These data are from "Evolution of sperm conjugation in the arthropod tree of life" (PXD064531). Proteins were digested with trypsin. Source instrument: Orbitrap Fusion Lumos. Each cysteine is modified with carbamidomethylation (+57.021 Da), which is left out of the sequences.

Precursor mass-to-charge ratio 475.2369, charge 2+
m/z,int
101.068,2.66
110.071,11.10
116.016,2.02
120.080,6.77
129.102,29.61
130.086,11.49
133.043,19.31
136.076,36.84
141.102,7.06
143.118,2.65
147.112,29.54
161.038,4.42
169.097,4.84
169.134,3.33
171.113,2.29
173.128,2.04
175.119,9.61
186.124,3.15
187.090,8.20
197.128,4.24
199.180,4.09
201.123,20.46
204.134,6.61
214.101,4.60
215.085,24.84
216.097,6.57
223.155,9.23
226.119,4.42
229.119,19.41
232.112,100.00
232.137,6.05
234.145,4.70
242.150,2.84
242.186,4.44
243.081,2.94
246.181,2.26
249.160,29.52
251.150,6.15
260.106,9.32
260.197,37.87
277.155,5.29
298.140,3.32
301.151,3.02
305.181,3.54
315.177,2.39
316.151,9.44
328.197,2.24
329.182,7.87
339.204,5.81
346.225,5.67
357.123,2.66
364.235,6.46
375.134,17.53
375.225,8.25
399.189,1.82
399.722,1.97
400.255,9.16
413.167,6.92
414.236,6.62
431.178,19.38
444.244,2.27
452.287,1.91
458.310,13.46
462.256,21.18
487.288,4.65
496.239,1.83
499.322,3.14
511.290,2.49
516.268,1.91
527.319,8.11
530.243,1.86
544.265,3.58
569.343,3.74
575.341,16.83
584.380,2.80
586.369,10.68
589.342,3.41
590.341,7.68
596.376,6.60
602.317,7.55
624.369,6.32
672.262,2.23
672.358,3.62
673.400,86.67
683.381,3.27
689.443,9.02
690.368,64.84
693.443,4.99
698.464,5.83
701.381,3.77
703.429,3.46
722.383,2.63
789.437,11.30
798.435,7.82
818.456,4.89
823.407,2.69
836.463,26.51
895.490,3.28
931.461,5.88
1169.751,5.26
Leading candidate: CVDLSDLK (confidence 99%)
Modified residues: only the fixed ones | Calculated monoisotopic mass: 948.4586 Da | Mass error: +0.6 ppm | Explained intensity: 41% | Backbone bonds with an ion: 7 of 7
Interpreted peaks: 147.112 [y1+], 260.197 [y2+], 375.225 [y3+], 462.256 [y4+], 575.341 [y5+], 690.368 [y6+], 789.437 [y7+], 260.106 [b2+], 375.134 [b3+], 129.102 [y1-H2O+], 130.086 [y1-NH3+], 242.186 [y2-H2O+], 444.244 [y4-H2O+], 672.358 [y6-H2O+], 357.123 [b3-H2O+], 672.262 [b6-H2O+], 133.043 [a1+], 232.112 [a2+], 298.140 [internal DLS-H2O], 316.151 [internal DLS], 431.178 [internal DLSD]
Probably co-isolated: GKDILPPVDSPVGK, 3+, precursor 474.60. Ions: 186.124 [b2+], 204.134 [y2+], 301.151 [b3+], 400.255 [y4+], 414.236 [b4+], 487.288 [y5+], 527.319 [b5+], 602.317 [y6+], 624.369 [b6+], 701.381 [y7+], 798.435 [y8+], 895.490 [y9+]